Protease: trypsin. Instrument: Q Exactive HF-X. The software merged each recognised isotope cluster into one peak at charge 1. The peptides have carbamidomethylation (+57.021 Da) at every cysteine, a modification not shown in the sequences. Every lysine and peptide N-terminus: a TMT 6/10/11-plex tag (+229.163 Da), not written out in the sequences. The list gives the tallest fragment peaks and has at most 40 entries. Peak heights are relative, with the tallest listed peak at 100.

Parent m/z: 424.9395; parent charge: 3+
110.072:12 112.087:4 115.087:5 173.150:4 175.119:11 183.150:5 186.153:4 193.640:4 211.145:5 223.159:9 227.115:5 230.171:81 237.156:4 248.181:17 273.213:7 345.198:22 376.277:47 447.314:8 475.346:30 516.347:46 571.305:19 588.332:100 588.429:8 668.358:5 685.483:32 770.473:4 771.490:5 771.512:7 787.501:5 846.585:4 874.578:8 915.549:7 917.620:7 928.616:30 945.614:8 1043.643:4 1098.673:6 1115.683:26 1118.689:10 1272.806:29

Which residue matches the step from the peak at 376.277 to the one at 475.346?
The gap equals 99.069 and corresponds to valine (V), which has a residue mass of 99.068.

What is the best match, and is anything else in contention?
1. RSDPLVK 99%

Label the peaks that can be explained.
376.277 [y1], 475.346 [y2], 588.429 [y3], 685.483 [y4], 193.640 [b1++], 237.156 [b2++], 588.332 [b3], 571.305 [b3-NH3], 668.358 [b4-NH3], 1272.806 [p], 112.087 [Imm-R-NH3], 230.171 [tag ion]